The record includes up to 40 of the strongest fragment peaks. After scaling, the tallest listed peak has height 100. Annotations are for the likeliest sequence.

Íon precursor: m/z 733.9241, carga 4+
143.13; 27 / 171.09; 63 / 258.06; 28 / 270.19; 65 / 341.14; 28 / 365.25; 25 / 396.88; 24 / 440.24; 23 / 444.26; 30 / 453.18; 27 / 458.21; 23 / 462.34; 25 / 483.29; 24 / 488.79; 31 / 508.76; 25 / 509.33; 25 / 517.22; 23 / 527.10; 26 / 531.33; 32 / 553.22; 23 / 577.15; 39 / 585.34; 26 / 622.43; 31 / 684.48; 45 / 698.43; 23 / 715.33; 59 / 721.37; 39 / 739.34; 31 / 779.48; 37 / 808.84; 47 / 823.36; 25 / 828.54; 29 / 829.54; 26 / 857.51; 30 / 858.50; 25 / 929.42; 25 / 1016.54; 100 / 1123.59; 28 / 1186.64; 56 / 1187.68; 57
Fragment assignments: a2+ = 143.13, b2+ = 171.09, y2-NH3+ = 258.06, b3+ = 270.19, b4-H2O+ = 365.25, b9++ = 396.88, b5+ = 440.24, a6+ = 483.29, y10++ = 508.76, y5+ = 531.33, y6-NH3+ = 585.34, y7-NH3+ = 698.43, y7+ = 715.33, y8+ = 828.54, y9+ = 929.42, y10+ = 1016.54, y12+ = 1186.64
Match: GIVIGAPPSTGPIATTAEIGISTILAAANKK
Posterior probability: 90%
Elemental formula: C131H226N34O41
Monoisotopic mass: 2931.6645 Da
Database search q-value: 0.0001

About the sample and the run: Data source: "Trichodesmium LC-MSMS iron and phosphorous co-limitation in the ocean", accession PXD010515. The biological material was derived from Trichodesmium erythraeum IMS101. Conditions of this sample: strain: IMS101. The protease used was trypsin. For these measurements the instrument was Orbitrap Fusion. Low-resolution MS/MS; allow 0.5 m/z on fragment masses.